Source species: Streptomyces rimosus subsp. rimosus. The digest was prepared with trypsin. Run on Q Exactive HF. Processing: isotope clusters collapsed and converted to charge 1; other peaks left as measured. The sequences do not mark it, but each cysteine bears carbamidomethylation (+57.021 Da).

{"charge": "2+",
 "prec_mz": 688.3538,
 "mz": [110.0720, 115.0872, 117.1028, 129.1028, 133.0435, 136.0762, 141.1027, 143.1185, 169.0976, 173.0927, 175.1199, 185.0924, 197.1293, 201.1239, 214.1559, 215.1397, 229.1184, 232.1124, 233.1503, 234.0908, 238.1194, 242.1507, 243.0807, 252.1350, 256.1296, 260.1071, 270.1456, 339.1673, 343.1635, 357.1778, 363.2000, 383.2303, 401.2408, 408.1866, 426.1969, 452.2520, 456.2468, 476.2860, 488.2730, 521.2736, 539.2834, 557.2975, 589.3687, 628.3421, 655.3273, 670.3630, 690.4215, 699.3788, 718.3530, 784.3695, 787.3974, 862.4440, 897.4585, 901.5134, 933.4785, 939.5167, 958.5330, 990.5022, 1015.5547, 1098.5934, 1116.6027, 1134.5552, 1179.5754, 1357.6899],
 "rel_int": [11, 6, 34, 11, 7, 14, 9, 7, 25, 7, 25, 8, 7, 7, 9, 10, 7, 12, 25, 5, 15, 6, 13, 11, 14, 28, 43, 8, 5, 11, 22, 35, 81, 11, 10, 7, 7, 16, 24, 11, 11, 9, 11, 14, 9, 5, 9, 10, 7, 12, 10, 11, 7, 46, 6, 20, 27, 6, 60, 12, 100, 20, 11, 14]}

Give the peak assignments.
y1	175.12
y3	363.20
y4	476.29
y5	589.37
y6	690.42
y8	901.51
y9	958.53
y10	1015.55
y11	1116.60
b2	260.11
y11-H2O	1098.59
a2	232.11
Imm-C(cam)	133.04

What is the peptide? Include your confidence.
VCTGGPNTLITSR (almost certain)

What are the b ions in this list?
b2.